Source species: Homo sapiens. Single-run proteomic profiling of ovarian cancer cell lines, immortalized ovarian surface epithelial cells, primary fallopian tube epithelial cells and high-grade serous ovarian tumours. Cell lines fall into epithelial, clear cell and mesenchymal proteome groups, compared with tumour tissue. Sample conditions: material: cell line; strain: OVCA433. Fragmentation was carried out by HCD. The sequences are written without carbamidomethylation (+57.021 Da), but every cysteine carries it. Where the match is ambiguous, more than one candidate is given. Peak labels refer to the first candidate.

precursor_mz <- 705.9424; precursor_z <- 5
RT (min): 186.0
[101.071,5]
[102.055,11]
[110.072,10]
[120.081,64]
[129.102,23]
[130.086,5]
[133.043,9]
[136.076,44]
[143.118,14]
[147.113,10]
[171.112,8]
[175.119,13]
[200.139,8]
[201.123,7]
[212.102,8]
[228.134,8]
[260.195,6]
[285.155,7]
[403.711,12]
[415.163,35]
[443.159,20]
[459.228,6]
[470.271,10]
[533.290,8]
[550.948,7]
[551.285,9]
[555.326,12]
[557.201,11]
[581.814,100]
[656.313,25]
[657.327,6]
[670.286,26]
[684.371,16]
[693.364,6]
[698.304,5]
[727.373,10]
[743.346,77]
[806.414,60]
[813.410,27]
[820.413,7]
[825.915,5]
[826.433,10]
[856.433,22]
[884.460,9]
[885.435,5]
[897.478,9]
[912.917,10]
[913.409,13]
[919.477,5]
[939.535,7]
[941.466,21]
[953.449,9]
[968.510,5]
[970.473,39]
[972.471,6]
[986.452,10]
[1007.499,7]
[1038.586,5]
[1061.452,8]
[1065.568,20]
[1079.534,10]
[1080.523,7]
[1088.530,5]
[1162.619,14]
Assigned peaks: 147.113 = y1, 470.271 = y4, 727.373 = y7, 897.478 = y9, 968.510 = y10, 1065.568 = y11, 533.290 = y11²⁺, 1162.619 = y12, 581.814 = y12²⁺, 555.326 = b5, 684.371 = b6, 813.410 = b7, 884.460 = b8, 941.466 = b9, 1088.530 = b10, 912.917 = b16²⁺, 986.452 = b17²⁺, 129.102 = y1-H2O, 130.086 = y1-NH3, 143.118 = int GL-CO, 171.112 = int GL, 102.055 = immonium E, 110.072 = immonium H, 120.081 = immonium F, 133.043 = immonium C(cam), 136.076 = immonium Y
Best hit: RLVGEEEAGFGECDKFFYAGTPPAGLAADSHVK (prob. 90%)
Modified residues: only the fixed ones; Elemental formula: C157H233N41O50S; Observed mass: 3524.676 Da; Residues the ladder does not order: R1-E5, G11-F16, Y18-T21, G25-L26, A27-D29, S30-V32